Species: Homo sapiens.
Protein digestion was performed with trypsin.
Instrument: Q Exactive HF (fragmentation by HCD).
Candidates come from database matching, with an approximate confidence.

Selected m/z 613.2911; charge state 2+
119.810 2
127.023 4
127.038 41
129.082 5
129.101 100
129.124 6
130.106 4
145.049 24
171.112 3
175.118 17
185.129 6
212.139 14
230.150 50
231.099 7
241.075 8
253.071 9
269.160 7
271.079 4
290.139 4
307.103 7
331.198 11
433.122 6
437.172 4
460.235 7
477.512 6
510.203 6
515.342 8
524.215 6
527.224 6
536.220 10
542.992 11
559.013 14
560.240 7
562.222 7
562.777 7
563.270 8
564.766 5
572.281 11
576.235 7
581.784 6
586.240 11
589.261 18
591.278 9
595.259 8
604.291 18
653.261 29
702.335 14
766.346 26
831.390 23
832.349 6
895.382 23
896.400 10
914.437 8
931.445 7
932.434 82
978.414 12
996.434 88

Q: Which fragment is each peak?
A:
  175.118 y1 +R
  653.261 y5
  766.346 y6 +I
  895.382 y7 +E
  996.434 y8 +T
  562.777 y9++ +K
  230.150 b2 +TK
  331.198 b3 +T
  460.235 b4 +E
  589.261 y5-CH4SO
  932.434 y8-CH4SO
  978.414 y8-H2O
  212.139 b2-H2O
  604.291 prec-H2O++

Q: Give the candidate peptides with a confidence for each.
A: TKTEISEM[Oxidation]N[Deamidated]R
How sure: very likely, 95%